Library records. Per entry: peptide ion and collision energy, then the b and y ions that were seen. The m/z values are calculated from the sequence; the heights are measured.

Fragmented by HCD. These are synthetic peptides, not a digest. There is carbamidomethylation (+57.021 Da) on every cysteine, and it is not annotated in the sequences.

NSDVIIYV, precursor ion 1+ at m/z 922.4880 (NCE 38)
202.082 60 b2
281.150 6 y2
317.109 100 b3
416.178 31 b4
529.262 6 b5

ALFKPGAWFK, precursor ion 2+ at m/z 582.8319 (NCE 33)
147.113 16 y1
185.128 17 b2
294.181 12 y2
332.197 4 b3
353.190 2 y6++
417.237 5 y7++
480.261 7 y3
490.771 4 y8++
547.313 4 y9++
551.298 2 y4
608.319 6 y5
685.403 4 b7
705.372 100 y6
833.467 19 y7
871.482 8 b8
980.535 20 y8
1018.551 2 b9

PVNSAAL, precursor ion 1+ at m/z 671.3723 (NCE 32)
197.128 47 b2
203.139 5 y2
274.176 4 y3
311.171 100 b3
398.203 51 b4
469.241 38 b5
540.278 31 b6

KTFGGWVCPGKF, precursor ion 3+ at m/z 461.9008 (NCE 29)
166.086 9 y1
224.631 15 y4++
230.150 2 b2
294.181 11 y2
304.647 21 y5++
339.174 11 b6++
351.203 11 y3
354.181 5 y6++
377.218 2 b3
388.708 4 b7++
434.240 2 b4
448.255 100 y4
468.723 1 b8++
491.261 10 b5
608.286 46 y5
677.341 58 b6
707.354 6 y6
776.409 37 b7
936.440 3 b8